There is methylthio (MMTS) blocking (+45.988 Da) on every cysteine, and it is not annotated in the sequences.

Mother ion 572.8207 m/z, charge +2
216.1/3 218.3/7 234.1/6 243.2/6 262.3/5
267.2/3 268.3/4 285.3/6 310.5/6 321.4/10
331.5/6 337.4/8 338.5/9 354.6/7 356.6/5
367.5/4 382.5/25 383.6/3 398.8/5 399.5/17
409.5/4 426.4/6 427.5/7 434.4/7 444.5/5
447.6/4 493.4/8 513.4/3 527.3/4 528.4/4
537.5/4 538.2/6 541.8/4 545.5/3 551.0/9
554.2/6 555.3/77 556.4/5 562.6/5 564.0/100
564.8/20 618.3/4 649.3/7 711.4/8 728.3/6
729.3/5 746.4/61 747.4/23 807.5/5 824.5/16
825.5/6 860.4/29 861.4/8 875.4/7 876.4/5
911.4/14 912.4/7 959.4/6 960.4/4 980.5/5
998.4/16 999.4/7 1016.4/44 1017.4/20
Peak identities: 234.1 y2 +SK | 321.4 y3 +S | 434.4 y4 +L | 649.3 y6 +SQ | 746.4 y7 +P | 860.4 y8 +N | 959.4 y9 +V | 1016.4 y10 +G | 285.3 b3 +KGV | 399.5 b4 +N | 711.4 b7 +PSQ | 824.5 b8 +L | 911.4 b9 +S | 998.4 b10 +S | 216.1 y2-H2O | 728.3 y7-H2O | 267.2 b3-H2O | 268.3 b3-NH3 | 807.5 b8-NH3 | 980.5 b10-H2O | 555.3 a6 | 564.0 precursor-H2O++ | 747.4 y7 iso1 | 825.5 b8 iso1 | 861.4 y8 iso1 | 912.4 b9 iso1 | 960.4 y9 iso1 | 999.4 b10 iso1 | 1017.4 y10 iso1
Potential peptides:
- KGVNPSQLSSK [almost certain, 99%]
Modifications: none
Chemical formula: C48H85N15O17
Precursor mass error: +1.8 ppm
Bond coverage: 9 of 10
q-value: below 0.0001
Measured neutral mass: 1143.627 Da
Residues whose order the peaks leave open: S6-Q7

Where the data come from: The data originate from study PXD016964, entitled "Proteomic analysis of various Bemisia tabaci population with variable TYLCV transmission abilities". Sampled organism(s): Bemisia tabaci. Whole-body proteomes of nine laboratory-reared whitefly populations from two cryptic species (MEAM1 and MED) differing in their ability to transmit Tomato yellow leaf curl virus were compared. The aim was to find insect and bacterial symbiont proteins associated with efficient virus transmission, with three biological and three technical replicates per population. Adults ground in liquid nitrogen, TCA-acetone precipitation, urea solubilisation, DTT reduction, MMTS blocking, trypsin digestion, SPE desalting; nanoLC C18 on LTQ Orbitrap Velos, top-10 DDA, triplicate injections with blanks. The sample: material: whole adult insects; medium: cotton seedlings. Peptides were produced with trypsin as the protease. The mass spectrometer was LTQ Orbitrap Velos. MS2 resolution: low (0.5 m/z tolerance).